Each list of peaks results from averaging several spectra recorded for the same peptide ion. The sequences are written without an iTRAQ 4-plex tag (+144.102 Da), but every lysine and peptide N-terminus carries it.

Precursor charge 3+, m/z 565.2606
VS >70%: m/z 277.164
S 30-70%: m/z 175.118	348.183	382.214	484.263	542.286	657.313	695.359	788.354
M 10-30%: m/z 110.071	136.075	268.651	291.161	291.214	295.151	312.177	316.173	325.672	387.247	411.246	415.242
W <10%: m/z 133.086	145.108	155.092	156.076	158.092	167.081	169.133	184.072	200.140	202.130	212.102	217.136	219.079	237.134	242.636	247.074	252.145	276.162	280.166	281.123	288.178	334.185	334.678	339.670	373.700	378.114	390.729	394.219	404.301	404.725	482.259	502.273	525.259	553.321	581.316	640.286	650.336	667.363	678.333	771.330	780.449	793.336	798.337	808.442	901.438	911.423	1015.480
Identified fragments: 175.118 = y1+ +R | 312.177 = y2+ +H | 411.246 = y3+ +V | 542.286 = y4+ +M | 657.313 = y5+ +D | 788.354 = y6+ +M | 901.438 = y7+ +I | 1015.480 = y8+ +N | 202.130 = b1+ +G | 316.173 = b2+ +N | 415.242 = b3+ +V | 793.336 = b6+ +S[Phospho]PN | 158.092 = y1-NH3+ | 295.151 = y2-NH3+ | 394.219 = y3-NH3+ | 525.259 = y4-NH3+ | 771.330 = y6-NH3+ | 484.263 = b4-H3PO4+ | 581.316 = b5-H3PO4+ | 695.359 = b6-H3PO4+ | 808.442 = b7-H3PO4+ | 288.178 = a2+ | 387.247 = a3+ | 212.102 = int PN | 219.079 = int MD-CO | 237.134 = int VH | 247.074 = int MD | 378.114 = int MDM | 110.071 = H immonium | 145.108 = tag ion
Peptide call: GNVS[Phospho]PNIMDMVHR - 99%
Chemical formula: C64[13C]3H113N21[15N]O23PS2
Theoretical neutral mass: 1692.7599 Da
Share of listed intensity explained: 55%
Order not fixed by the main ion series: S4-P5

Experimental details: The sample is from Plasmodium falciparum. These are HCD spectra.